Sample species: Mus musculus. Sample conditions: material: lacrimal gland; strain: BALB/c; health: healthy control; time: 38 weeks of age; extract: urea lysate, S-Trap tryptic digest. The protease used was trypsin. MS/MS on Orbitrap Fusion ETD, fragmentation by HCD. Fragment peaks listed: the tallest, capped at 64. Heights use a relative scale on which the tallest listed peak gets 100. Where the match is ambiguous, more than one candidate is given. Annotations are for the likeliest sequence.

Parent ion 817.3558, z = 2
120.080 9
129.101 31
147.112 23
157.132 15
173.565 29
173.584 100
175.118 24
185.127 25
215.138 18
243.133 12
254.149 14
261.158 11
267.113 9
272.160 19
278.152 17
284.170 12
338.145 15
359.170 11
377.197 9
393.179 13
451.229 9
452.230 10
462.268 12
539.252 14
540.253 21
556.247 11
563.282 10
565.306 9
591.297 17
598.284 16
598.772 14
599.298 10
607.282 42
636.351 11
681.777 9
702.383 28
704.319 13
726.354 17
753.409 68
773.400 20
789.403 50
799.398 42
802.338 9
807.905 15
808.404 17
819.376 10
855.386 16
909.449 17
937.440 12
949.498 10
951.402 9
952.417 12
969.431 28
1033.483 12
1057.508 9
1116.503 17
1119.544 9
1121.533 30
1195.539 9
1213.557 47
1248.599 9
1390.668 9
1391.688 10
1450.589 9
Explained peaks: 1213.557 = y10, 607.282 = y10²⁺, 129.101 = y1-H2O, 969.431 = y8, 185.127 = b2, 147.112 = y1, 272.160 = b3, 726.354 = y6, 1116.503 = y9, 855.386 = y7, 598.284 = y5, 157.132 = a2, 598.772 = y10-NH3²⁺, 254.149 = b3-H2O, 952.417 = y8-NH3, 284.170 = y2, 359.170 = internal-PFN, 681.777 = y11²⁺, 120.080 = imm(F), 1195.539 = y10-H2O
Interpretation: LASC[+45.9877]PFNEQADQHK, probability 99%
Modified residues: methylthio (MMTS) blocking on C4
Calculated mass: 1632.7025 Da
Error: -3.3 ppm
Share of listed intensity explained: 32%
Bond coverage: 10 of 13
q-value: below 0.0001
Protein's organism: Mus musculus
Observed mass: 1632.697 Da
Stretches of unproven order: L1-A2, A10-Q12